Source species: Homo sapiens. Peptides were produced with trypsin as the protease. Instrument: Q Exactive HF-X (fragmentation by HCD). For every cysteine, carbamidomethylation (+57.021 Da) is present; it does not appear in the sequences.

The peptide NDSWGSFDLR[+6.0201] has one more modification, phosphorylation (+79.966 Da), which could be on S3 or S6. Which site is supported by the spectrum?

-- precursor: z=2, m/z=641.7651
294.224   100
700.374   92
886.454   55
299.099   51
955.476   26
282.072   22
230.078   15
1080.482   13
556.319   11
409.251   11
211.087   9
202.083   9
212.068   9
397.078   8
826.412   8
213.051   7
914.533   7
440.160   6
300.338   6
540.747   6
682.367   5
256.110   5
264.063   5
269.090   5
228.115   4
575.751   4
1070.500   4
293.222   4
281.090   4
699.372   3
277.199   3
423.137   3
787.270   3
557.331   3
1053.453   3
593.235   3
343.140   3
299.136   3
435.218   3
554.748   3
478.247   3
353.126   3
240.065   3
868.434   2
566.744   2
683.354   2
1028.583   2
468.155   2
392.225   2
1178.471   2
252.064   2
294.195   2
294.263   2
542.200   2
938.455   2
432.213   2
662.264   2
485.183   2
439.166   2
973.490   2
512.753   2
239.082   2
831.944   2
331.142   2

NDS[+79.9663]WGSFDLR[+6.0201], with S3 as the site. Putting the modification on S3 matches b3 at 397.078, y6 at 700.374 and y7 at 886.454; putting it on S6 does not.

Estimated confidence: 0.99
Fragment annotation:
| m/z | ion |
|---|---|
| 202.083 | a2 |
| 212.068 | b2-H2O |
| 213.051 | b2-NH3 |
| 230.078 | b2 |
| 277.199 | y2-NH3 |
| 294.224 | y2 |
| 299.099 | b3-H3PO4 |
| 331.142 | internal WGS |
| 392.225 | y3-NH3 |
| 397.078 | b3 |
| 409.251 | y3 |
| 435.218 | y7-NH3 2+ |
| 478.247 | y8-H3PO4 2+ |
| 485.183 | b4-H3PO4 |
| 542.200 | b5-H3PO4 |
| 556.319 | y4 |
| 682.367 | y6-H2O |
| 683.354 | y6-NH3 |
| 700.374 | y6 |
| 886.454 | y7 |
| 955.476 | y8-H3PO4 |
| 1053.453 | y8 |
| 1070.500 | y9-H3PO4 |